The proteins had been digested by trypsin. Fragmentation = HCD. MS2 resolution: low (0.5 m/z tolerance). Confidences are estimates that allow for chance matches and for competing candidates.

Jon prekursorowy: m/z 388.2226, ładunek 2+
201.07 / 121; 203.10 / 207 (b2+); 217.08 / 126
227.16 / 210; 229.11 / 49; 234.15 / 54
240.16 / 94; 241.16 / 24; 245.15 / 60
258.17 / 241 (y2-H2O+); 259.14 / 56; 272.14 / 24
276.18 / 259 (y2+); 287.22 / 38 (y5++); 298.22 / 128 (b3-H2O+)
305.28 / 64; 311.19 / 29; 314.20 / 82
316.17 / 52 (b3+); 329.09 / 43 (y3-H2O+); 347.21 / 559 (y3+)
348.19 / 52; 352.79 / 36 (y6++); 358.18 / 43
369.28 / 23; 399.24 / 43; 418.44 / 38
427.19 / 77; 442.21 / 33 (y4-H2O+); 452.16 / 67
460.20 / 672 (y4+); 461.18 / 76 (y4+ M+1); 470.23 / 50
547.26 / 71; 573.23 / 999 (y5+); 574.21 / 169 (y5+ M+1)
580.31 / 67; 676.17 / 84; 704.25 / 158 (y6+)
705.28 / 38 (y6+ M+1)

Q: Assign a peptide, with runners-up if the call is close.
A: AMILAEK (0.99)